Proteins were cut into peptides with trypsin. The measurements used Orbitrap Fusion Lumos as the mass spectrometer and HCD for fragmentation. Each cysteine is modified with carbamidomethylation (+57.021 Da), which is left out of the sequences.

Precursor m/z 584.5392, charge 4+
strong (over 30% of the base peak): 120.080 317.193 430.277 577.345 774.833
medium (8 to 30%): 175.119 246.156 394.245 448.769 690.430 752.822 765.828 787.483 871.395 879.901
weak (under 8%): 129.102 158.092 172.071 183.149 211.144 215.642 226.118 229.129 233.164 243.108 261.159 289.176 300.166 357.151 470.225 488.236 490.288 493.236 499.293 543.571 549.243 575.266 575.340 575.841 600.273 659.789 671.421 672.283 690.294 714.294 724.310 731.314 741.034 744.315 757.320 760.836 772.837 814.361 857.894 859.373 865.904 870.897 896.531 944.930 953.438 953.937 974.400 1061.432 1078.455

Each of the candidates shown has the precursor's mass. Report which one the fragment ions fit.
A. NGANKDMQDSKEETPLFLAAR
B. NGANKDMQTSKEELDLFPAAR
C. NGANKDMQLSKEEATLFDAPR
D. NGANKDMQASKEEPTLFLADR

Choose A, NGANKDMQDSKEETPLFLAAR.

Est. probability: 0.99
Fragment matches:
120.080  imm(F)
158.092  y1-NH3
172.071  b2
175.119  y1
183.149  internal PL-CO
211.144  internal PL
215.642  y4^2+
229.129  y2-NH3
233.164  internal LF-CO
243.108  b3
246.156  y2
261.159  internal LF
289.176  y5^2+
300.166  y3-NH3
317.193  y3
357.151  b4
394.245  y7^2+
430.277  y4
488.236  internal KEET
549.243  b15^3+
577.345  y5
600.273  b6
659.789  b12^2+
690.430  y6
714.294  b7-NH3
724.310  b13^2+
731.314  b7
741.034  y20^3+
765.828  b14-H2O^2+
774.833  b14^2+
787.483  y7
814.361  b15-H2O^2+
859.373  b8
870.897  b16-H2O^2+
871.395  b16-NH3^2+
879.901  b16^2+
944.930  b17-NH3^2+
953.438  b17^2+
953.937  b17^2+ isotope
974.400  b9
1061.432  b10